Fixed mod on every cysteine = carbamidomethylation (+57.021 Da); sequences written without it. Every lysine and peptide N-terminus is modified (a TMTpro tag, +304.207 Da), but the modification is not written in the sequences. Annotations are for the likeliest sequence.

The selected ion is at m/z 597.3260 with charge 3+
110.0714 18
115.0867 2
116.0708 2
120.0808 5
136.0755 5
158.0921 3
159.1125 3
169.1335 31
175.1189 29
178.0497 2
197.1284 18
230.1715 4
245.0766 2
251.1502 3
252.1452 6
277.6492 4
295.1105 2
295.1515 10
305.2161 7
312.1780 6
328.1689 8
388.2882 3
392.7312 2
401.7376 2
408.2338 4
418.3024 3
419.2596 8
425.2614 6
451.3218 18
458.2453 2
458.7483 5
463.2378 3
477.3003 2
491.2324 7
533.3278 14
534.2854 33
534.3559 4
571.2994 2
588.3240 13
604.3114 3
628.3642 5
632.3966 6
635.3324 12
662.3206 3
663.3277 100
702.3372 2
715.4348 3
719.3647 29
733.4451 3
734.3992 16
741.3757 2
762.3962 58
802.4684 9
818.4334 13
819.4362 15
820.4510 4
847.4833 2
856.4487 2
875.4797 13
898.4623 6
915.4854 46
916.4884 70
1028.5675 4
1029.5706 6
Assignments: [(175.1189, "y(1)"), (312.1780, "y(2)"), (425.2614, "y(3)"), (588.3240, "y(4)"), (719.3647, "y(5)"), (818.4334, "y(6)"), (915.4854, "y(7)"), (458.2453, "y(7)^2+"), (1028.5675, "y(8)"), (419.2596, "b(1)"), (534.2854, "b(2)"), (663.3277, "b(3)"), (762.3962, "b(4)"), (875.4797, "b(5)"), (158.0921, "y(1)-NH3"), (295.1515, "y(2)-NH3"), (408.2338, "y(3)-NH3"), (571.2994, "y(4)-NH3"), (702.3372, "y(5)-NH3"), (898.4623, "y(7)-NH3"), (635.3324, "a(3)"), (734.3992, "a(4)"), (847.4833, "a(5)"), (169.1335, "internal PV-CO"), (197.1284, "internal PV"), (245.0766, "internal DE"), (251.1502, "internal IH"), (295.1105, "internal MY"), (328.1689, "internal PVM"), (491.2324, "internal PVMY"), (604.3114, "internal PVMYI"), (741.3757, "internal PVMYIH"), (110.0714, "Imm-H"), (136.0755, "Imm-Y"), (305.2161, "tag ion")]
Rank 1: NDEVLPVMYIHR
Est. probability: 99%
Mods: only the fixed ones; Formula: C74[13C]7H129N19[15N]2O22S; Calculated monoisotopic mass: 1788.9517 Da; Error: +2.5 ppm; Cleavages seen: 11 of 11; Organism: Homo sapiens; Residues whose order the peaks leave open: none

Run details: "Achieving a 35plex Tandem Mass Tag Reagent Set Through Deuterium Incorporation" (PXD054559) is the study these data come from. Material from Homo sapiens was analysed. Sample details: material: cells. The digestion used trypsin. Method used for fragmentation: HCD.